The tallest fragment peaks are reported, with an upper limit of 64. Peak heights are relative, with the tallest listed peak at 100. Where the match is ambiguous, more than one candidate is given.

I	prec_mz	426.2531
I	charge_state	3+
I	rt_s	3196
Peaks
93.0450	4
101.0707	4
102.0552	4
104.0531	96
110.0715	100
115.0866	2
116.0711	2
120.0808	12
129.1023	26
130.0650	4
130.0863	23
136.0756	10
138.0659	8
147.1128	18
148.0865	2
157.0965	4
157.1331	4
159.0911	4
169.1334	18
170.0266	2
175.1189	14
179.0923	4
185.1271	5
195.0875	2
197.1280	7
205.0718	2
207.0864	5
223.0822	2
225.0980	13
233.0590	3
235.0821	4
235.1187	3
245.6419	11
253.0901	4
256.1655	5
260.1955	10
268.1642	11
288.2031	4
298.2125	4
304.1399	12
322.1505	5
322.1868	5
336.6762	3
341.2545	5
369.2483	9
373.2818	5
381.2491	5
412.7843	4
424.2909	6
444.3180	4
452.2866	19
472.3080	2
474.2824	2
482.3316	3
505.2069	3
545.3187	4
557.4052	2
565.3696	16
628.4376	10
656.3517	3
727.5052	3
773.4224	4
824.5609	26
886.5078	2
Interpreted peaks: y1 at 147.11, y2 at 260.20, y3 at 373.28, y4 at 444.32, y5 at 557.41, y6 at 628.44, y7 at 727.51, y8 at 824.56, y8++ at 412.78, y1-H2O at 129.10, y1-NH3 at 130.09, AL-CO internal at 157.13, PV-CO internal at 169.13, AL internal at 185.13, PV internal at 197.13, SH-H2O internal at 207.09, SH internal at 225.10, HP internal at 235.12, ALA internal at 256.17, PVA internal at 268.16, LAL internal at 298.21, PSH-H2O internal at 304.14, PSH internal at 322.15, ALAL internal at 369.25, PVAL internal at 381.25, PVALA internal at 452.29, PVALAL internal at 565.37, imm M at 104.05, imm H at 110.07
Assignment: MPSHPVALALLK
How sure: 0.99
Alternatives: none close
Cleavages seen: 8 of 11
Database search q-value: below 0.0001

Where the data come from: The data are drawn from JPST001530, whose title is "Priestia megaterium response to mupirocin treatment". Material from Priestia megaterium NBRC 15308 = ATCC 14581 was analysed. Digest: trypsin. The data come from Q Exactive.